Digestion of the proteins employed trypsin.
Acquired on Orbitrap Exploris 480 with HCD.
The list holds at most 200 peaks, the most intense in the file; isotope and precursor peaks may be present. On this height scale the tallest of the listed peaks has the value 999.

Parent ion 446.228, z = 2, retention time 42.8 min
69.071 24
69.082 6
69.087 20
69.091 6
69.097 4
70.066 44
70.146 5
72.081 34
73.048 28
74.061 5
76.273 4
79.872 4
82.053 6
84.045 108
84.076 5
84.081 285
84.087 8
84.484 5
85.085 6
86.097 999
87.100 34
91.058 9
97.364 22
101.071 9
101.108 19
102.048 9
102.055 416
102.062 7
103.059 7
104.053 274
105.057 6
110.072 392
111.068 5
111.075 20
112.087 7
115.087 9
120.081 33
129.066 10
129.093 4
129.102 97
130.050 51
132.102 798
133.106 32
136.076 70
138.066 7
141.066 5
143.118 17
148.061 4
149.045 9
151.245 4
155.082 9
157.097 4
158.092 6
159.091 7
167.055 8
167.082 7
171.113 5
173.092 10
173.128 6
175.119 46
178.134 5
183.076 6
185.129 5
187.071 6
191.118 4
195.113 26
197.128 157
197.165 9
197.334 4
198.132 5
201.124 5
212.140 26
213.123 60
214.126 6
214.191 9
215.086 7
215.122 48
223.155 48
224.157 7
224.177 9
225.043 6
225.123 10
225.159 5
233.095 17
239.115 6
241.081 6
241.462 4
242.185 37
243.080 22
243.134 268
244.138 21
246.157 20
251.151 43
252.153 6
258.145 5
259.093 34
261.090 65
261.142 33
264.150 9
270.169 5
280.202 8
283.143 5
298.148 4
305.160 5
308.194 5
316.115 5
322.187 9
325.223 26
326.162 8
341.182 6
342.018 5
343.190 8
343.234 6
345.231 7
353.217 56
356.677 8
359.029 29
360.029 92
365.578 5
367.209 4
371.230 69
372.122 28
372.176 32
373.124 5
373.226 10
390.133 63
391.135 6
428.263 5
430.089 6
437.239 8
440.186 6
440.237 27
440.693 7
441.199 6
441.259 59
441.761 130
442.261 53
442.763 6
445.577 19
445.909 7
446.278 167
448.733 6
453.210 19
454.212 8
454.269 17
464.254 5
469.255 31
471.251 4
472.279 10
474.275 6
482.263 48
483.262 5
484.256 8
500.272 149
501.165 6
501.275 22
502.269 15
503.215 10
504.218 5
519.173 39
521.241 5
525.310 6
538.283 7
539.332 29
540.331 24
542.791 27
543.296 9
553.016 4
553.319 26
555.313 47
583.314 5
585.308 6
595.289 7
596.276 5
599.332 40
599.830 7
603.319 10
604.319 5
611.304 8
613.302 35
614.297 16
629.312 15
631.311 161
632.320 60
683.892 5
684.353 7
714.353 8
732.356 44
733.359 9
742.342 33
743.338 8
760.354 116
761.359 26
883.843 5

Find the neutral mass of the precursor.
(m/z − 1.00728) × 2 = 890.441 Da.

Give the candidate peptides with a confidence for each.
#1 KLEEMEI (very strong, 99%)

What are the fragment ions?
84.045 immonium E-H2O; 84.081 immonium K-NH3; 85.085 immonium K-NH3 13C; 86.097 immonium L/I; 87.100 immonium L/I 13C; 101.108 a1; 102.055 immonium E; 103.059 immonium E 13C; 104.053 immonium M; 105.057 immonium M 13C; 132.102 y1; 133.106 y1 13C; 214.191 a2; 224.177 b2-H2O; 233.095 internal-EM-CO; 241.081 internal-EE-H2O; 242.185 b2; 243.080 internal-EM-H2O; 243.134 y2-H2O; 244.138 y2-H2O 13C; 259.093 internal-EE; 261.090 internal-EM; 261.142 y2; 343.234 a3; 353.217 b3-H2O; 371.230 b3; 372.122 internal-EEM-H2O; 372.176 internal-LEE; 373.124 internal-EEM-H2O 13C; 390.133 internal-EEM; 391.135 internal-EEM 13C; 472.279 a4; 482.263 b4-H2O; 483.262 b4-H2O 13C; 500.272 b4; 501.275 b4 13C; 503.215 y4-H2O; 504.218 y4-H2O 13C; 519.173 internal-EEME; 603.319 a5; 604.319 a5 13C; 613.302 b5-H2O; 631.311 b5; 632.320 b5 13C; 732.356 a6; 733.359 a6 13C; 742.342 b6-H2O; 743.338 b6-H2O 13C; 760.354 b6; 761.359 b6 13C

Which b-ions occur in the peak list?
b2, b3, b4, b5 and b6.